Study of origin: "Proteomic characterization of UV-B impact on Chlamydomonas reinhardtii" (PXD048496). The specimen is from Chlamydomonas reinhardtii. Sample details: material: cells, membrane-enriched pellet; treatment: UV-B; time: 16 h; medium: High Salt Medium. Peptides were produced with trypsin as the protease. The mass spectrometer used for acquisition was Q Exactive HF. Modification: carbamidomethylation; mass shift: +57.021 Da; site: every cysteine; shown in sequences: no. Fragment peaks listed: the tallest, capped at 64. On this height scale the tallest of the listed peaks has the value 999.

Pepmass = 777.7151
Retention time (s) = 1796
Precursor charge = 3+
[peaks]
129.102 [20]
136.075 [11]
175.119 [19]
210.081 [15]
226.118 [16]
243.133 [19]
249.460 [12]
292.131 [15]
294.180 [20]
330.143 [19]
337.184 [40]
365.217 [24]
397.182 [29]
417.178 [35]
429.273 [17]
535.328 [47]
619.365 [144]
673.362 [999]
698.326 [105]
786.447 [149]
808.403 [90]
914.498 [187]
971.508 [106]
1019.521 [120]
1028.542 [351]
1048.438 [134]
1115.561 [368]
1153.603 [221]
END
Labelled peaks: 673.362: y7, 1115.561: y13, 1028.542: y12, 914.498: y10, 786.447: y8, 971.508: y11, 698.326: b9-H2O, 808.403: y19 2+, 337.184: y7 2+, 397.182: b6-H2O, 175.119: y1, 226.118: int PGA
ID: AAGSGALGMPGASSTSGGGALPAASATR
Reliability: high
Lower-ranked matches: none close
Elemental formula: C94H159N31O36S
Calculated monoisotopic mass: 2330.1285 Da
Precursor mass error: -2.1 ppm
Cleavages seen: 8 of 27
Protein: Coatomer subunit gamma (CHLRE_06g310750v5, A0A2K3DRN1)
Location: 601-628
Species: Chlamydomonas reinhardtii
Precursor neutral mass: 2330.123 Da
Order taken from the database: A1-M9, P10-T15, G19-A20, P22-T27